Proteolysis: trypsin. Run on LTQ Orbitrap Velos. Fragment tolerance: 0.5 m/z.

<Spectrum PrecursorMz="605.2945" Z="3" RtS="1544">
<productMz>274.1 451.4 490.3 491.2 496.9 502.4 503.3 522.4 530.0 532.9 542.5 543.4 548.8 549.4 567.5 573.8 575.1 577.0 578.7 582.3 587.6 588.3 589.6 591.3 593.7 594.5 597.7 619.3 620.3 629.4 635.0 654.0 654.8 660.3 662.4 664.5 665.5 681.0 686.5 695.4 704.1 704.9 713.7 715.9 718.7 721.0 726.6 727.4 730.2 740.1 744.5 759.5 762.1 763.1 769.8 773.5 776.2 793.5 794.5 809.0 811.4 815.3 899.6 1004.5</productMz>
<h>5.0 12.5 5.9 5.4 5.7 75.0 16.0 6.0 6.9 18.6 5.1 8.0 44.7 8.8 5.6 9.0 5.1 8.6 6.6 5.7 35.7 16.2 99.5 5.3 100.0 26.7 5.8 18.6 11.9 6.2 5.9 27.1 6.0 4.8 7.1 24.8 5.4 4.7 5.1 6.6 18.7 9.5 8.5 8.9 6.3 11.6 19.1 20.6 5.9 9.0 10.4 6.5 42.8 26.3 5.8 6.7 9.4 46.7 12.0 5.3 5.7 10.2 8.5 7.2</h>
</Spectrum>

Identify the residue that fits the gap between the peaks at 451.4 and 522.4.
The gap amounts to 71.0; the matching residue is alanine (A) at residue mass 71.0.

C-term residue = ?
R, arginine.

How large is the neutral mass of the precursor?
1812.862 Da, calculated as (m/z − 1.00728) × 3.

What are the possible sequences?
QYSEELRDPSSALYR
Probability correct: 0.99
Not ruled out: none

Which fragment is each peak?
mz,ion
451.4,y3 +LYR
522.4,y4 +A
793.5,y7 +PSS
532.9,y9++ +RD
589.6,y10++ +L
654.0,y11++ +E
762.1,y13++ +SE
591.3,y5-H2O
274.1,b2-H2O
490.3,b4-H2O
619.3,b5-H2O
502.4,b8-H2O++ or y13-H2O+++
794.5,y7 isotope